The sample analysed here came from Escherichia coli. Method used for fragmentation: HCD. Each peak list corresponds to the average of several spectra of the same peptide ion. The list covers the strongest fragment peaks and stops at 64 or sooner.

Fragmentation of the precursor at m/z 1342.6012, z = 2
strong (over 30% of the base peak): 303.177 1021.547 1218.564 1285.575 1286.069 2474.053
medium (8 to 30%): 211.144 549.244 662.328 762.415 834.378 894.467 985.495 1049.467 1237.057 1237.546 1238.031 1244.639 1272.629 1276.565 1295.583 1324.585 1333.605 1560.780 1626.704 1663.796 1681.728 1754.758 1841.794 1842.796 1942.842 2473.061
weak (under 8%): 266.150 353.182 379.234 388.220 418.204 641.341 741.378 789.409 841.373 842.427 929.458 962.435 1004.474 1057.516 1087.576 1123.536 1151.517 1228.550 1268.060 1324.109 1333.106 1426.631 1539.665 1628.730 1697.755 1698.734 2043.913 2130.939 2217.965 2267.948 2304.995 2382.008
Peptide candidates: {"LPPASSSTTSGASN[Deamidated]TSSTSQGDIMDQR": 0.99}
Modified residues: deamidation on N14
Theoretical neutral mass: 2683.1879 Da
Bond coverage: 17 of 26
Peak labels:
y2: 303.18
y3: 418.20
y4: 549.24
y5: 662.33
y7: 834.38
y8: 962.44
y9: 1049.47
y11: 1237.55
y12: 1324.59
y16: 1698.73
y25: 2474.05
y26++: 1286.07
b2: 211.14
b4: 379.23
b8: 741.38
b9: 842.43
b10: 929.46
b12: 1057.52
b25: 2382.01
precursor-H2O++: 1333.61
internal PPA: 266.15
internal PPAS: 353.18